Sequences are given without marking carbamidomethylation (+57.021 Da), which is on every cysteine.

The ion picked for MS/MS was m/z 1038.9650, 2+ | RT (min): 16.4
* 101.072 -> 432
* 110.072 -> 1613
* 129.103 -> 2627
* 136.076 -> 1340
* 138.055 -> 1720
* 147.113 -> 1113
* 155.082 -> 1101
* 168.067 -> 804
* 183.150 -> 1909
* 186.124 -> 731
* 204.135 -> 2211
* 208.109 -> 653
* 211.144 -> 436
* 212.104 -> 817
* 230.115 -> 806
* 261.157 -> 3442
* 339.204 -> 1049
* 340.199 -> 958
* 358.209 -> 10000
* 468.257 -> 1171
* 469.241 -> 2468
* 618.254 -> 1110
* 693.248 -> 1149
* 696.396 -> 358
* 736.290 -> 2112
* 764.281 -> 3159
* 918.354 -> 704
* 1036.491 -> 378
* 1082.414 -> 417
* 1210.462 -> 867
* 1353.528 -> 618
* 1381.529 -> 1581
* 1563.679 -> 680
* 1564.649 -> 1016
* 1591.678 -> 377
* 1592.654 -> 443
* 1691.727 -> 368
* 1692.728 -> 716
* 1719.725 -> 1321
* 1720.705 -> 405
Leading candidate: RCESCAPGYEGNPIQPGGK - 99%
Error: +0.1 ppm; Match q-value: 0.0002; From protein: Basement membrane-specific heparan sulfate proteoglycan core protein (HSPG2, P98160); Protein positions: 850-868; Taxon: Homo sapiens; Neutral mass: 2075.915 Da; Order not shown by the fragments: R1-C5, P7-G8, Y9-E10, G11-N12, P13-I14
Identified fragments:
* 101.072 -> 432 <Q immonium>
* 110.072 -> 1613 <?>
* 129.103 -> 2627 <y1-H2O>
* 136.076 -> 1340 <Y immonium>
* 138.055 -> 1720 <?>
* 147.113 -> 1113 <y1>
* 155.082 -> 1101 <int. PG>
* 168.067 -> 804 <?>
* 183.150 -> 1909 <int. PI-CO>
* 186.124 -> 731 <y2-H2O>
* 204.135 -> 2211 <y2>
* 208.109 -> 653 <?>
* 211.144 -> 436 <int. PI>
* 212.104 -> 817 <int. NP>
* 230.115 -> 806 <?>
* 261.157 -> 3442 <y3>
* 339.204 -> 1049 <int. PIQ>
* 340.199 -> 958 <y4-H2O>
* 358.209 -> 10000 <y4>
* 468.257 -> 1171 <?>
* 469.241 -> 2468 <y5-NH3>
* 618.254 -> 1110 <int. PGYEGN>
* 693.248 -> 1149 <b5>
* 696.396 -> 358 <y7>
* 736.290 -> 2112 <a6>
* 764.281 -> 3159 <b6>
* 918.354 -> 704 <b8>
* 1036.491 -> 378 <?>
* 1082.414 -> 417 <?>
* 1210.462 -> 867 <b10>
* 1353.528 -> 618 <a12>
* 1381.529 -> 1581 <b12>
* 1563.679 -> 680 <a14>
* 1564.649 -> 1016 <?>
* 1591.678 -> 377 <b14>
* 1592.654 -> 443 <?>
* 1691.727 -> 368 <a15>
* 1692.728 -> 716 <a15 M+1>
* 1719.725 -> 1321 <b15>
* 1720.705 -> 405 <?>

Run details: The sample was obtained from Homo sapiens. Enzyme used for proteolysis: trypsin. Fragmentation by HCD; spectra measured on Q Exactive.